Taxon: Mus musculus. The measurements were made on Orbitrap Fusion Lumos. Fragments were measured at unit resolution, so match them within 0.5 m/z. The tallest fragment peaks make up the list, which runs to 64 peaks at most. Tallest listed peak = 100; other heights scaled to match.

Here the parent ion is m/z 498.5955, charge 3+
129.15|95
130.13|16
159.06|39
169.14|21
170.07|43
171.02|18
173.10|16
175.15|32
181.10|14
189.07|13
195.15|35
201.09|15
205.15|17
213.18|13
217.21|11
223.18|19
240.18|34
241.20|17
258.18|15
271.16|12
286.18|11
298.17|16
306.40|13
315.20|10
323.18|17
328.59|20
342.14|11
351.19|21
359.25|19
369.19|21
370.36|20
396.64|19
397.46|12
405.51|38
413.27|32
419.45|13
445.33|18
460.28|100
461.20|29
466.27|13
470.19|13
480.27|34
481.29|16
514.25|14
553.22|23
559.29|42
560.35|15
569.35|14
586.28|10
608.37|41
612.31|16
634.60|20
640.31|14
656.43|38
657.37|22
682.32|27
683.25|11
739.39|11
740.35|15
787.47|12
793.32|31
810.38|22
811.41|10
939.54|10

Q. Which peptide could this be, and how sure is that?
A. KKAEEAT[Phospho]PVTALR
How sure: 0.99

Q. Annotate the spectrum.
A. [(129.15, "b2 2+"), (175.15, "y1"), (240.18, "b2-NH3"), (271.16, "y2-NH3"), (359.25, "y3"), (419.45, "y7 2+ or b8-H3PO4 2+"), (460.28, "y4"), (461.20, "y4 13C"), (466.27, "parent-H3PO4 3+"), (559.29, "y5"), (560.35, "y5 13C"), (569.35, "b5-NH3"), (586.28, "b5"), (634.60, "y12-H3PO4 2+"), (656.43, "y6"), (939.54, "y9-H3PO4")]

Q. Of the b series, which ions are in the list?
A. b2 and b5.

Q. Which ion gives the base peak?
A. Ion y4 is the peak at m/z 460.28: the last 4 residues (TALR), charge 1+.